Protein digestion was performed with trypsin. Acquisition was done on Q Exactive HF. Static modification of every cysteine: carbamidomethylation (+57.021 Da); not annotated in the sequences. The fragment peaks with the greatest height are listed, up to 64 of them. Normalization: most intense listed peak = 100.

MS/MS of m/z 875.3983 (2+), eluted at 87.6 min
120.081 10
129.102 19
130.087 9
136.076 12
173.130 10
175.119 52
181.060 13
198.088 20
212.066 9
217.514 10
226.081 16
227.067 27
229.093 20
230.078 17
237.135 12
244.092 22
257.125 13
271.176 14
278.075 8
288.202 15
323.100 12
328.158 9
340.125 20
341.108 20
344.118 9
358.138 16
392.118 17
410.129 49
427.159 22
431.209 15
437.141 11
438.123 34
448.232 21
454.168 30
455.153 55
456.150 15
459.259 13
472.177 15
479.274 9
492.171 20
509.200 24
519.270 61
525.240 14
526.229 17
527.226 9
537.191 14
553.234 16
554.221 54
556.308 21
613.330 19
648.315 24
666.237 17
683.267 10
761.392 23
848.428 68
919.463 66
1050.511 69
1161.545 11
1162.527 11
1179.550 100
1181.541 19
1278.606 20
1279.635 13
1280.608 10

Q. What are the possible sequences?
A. QDNNVEMASLEACIR
Certainty: very strong
Could also be: none found

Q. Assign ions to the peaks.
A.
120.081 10 n/a
129.102 19 n/a
130.087 9 n/a
136.076 12 n/a
173.130 10 n/a
175.119 52 y1+
181.060 13 n/a
198.088 20 n/a
212.066 9 n/a
217.514 10 n/a
226.081 16 b2-H2O+
227.067 27 b2-NH3+
229.093 20 int(NN)
230.078 17 int(DN)
237.135 12 n/a
244.092 22 b2+
257.125 13 n/a
271.176 14 y2-NH3+
278.075 8 n/a
288.202 15 y2+
323.100 12 n/a
328.158 9 n/a
340.125 20 b3-H2O+
341.108 20 b3-NH3+
344.118 9 int(DNN)
358.138 16 b3+
392.118 17 n/a
410.129 49 n/a
427.159 22 n/a
431.209 15 y3-NH3+
437.141 11 n/a
438.123 34 n/a
448.232 21 y3+
454.168 30 b4-H2O+
455.153 55 b4-NH3+
456.150 15 n/a
459.259 13 n/a
472.177 15 b4+
479.274 9 n/a
492.171 20 n/a
509.200 24 n/a
519.270 61 y4+
525.240 14 n/a
526.229 17 n/a
527.226 9 n/a
537.191 14 n/a
553.234 16 b5-H2O+
554.221 54 b5-NH3+
556.308 21 n/a
613.330 19 n/a
648.315 24 y5+
666.237 17 n/a
683.267 10 b6-NH3+
761.392 23 y6+
848.428 68 y7+
919.463 66 y8+
1050.511 69 y9+
1161.545 11 y10-H2O+
1162.527 11 y10-NH3+
1179.550 100 y10+
1181.541 19 n/a
1278.606 20 y11+
1279.635 13 n/a
1280.608 10 n/a

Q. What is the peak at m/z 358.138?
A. At m/z 358.138: b3+, corresponding to the first 3 residues (QDN), charge 1+.

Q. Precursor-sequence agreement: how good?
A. Calculation gives m/z 875.3984, hence an error of -0.1 ppm.

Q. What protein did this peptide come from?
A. Glutamine--tRNA ligase (glnS, B4EV71, Proteus mirabilis), residues 319 to 333.

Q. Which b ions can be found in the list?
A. b2, b3 and b4.